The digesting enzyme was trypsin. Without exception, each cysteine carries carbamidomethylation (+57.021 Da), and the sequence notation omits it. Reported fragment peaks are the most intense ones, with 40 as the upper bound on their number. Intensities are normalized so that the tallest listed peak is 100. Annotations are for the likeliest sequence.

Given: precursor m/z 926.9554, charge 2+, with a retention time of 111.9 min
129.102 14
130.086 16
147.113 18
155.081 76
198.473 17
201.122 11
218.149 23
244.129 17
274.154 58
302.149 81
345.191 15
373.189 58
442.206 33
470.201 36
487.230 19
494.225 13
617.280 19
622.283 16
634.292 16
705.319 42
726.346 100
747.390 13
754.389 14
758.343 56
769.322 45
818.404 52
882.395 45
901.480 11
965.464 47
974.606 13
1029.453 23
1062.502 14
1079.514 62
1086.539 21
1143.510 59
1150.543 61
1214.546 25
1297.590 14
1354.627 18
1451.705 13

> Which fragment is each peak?
mz,ion
147.113,y1 +K
218.149,y2 +A
494.225,y4 +M[Oxidation]E
622.283,y5 +Q
769.322,y6 +M[Oxidation]
882.395,y7 +L
1143.510,y9 +NF
1214.546,y10 +A
758.343,y13 2+ +PGF
129.102,y1-H2O
130.086,y1-NH3
201.122,y2-NH3
705.319,y6-CH4SO
818.404,y7-CH4SO
965.464,y8-CH4SO
1079.514,y9-CH4SO
1150.543,y10-CH4SO
726.346,y13-CH4SO 2+
302.149,int PGF
487.230,int PGFAN
634.292,int PGFANF

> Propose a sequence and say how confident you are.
{"[Gln->pyro-Glu]-QIIPGFANFLM[Oxidation]QM[Oxidation]EAK": "near certain, 99%"}

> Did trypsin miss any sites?
Missed cleavages: none.

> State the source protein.
Importin N-terminal domain-containing protein (SMACR_02551, A0A8S8ZGY0), residues 918 to 933.

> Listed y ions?
y1, y2, y4, y5, y6, y7, y9, y10 and y13.